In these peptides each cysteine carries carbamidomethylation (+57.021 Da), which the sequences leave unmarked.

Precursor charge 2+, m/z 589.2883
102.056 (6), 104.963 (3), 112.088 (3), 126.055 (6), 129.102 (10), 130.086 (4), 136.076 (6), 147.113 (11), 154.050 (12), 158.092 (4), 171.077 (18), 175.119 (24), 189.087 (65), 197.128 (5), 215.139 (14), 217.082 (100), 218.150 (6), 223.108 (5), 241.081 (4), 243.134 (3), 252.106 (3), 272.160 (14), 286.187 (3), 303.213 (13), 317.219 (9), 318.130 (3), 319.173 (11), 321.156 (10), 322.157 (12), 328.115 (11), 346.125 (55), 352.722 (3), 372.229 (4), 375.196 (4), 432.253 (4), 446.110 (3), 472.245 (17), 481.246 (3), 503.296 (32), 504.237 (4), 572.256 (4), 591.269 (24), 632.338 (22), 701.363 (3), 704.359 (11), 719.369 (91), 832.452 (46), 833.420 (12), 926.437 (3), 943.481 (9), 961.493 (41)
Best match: SEELSEAERK, 0.99
Mods: none; Protein: Cytoglobin (CYGB, Q8WWM9); Organism: Homo sapiens; Neutral mass: 1176.562 Da; Residues the ladder does not order: S1-E2
Peaks accounted for: E immonium = 102.056; R-NH3 immonium = 112.088; y1-H2O = 129.102; y1-NH3 = 130.086; y1 = 147.113; a2 = 189.087; int. EL-CO = 215.139; b2 = 217.082; int. EL = 243.134; y2-NH3 = 286.187; y2 = 303.213; a3 = 318.130; b3-H2O = 328.115; b3 = 346.125; y3 = 432.253; y8-H2O^2+ = 472.245; y8^2+ = 481.246; y4 = 503.296; y5 = 632.338; y6-H2O = 701.363; y6 = 719.369; y7 = 832.452; y8-H2O = 943.481; y8 = 961.493

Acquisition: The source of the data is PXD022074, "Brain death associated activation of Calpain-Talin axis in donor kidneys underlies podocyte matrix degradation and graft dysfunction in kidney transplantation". Biological source: Homo sapiens. Sample conditions: run type: fraction series; material: kidney cortex biopsy, pooled; fraction: gel slice 20. The proteins underwent trypsin digestion. The mass spectrometer was Q Exactive HF.